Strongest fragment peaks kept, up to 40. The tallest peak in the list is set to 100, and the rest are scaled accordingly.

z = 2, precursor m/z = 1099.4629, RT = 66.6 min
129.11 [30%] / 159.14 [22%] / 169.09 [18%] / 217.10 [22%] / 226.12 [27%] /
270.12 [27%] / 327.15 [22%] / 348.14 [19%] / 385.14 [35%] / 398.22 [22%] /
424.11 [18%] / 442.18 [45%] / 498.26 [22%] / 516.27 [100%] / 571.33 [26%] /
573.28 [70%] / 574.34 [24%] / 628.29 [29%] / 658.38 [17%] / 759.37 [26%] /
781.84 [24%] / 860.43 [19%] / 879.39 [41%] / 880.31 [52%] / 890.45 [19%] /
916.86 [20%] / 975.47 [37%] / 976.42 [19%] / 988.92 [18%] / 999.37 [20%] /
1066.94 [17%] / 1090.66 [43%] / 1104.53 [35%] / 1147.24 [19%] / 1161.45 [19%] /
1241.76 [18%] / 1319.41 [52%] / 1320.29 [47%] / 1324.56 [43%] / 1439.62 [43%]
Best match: ARDVESSDDEGYDWGPATDL, confident
Modified residues: none
Molecular formula: C92H132N24O39
Calculated monoisotopic mass: 2196.9084 Da
Protein match: Tight junction protein ZO-3 (Tjp3, Q9QXY1)
Location: 886-905
Protein's organism: Mus musculus
Order not fixed by the main ion series: A1-V4, S7-D8, T18-L20
Annotation: W immonium = 159.14 | y3 = 348.14 | b4-H2O = 424.11 | b4 = 442.18 | y5-H2O = 498.26 | y5 = 516.27 | b5 = 571.33 | y6 = 573.28 | y6 M+1 = 574.34 | b6 = 658.38 | y7 = 759.37 | b8 = 860.43 | b16 2+ = 890.45 | b9 = 975.47 | b9 M+1 = 976.42 | prec-H2O 2+ = 1090.66 | b10 = 1104.53 | b11 = 1161.45 | b12 = 1324.56 | b13 = 1439.62

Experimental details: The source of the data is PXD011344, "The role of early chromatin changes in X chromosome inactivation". Species sampled: Mus musculus. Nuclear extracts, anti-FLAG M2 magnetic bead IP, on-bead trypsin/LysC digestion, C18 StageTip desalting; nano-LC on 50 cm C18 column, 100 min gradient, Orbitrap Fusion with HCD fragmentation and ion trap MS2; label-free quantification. Experimental condition: strain: TX1072 female embryonic stem cell line or derived clone; material: embryonic stem cell nuclear extract; extract: anti-FLAG immunoprecipitation, on-bead digest. Enzyme: trypsin. Instrument: Orbitrap Fusion, HCD. Fragment m/z values are accurate only to about 0.5.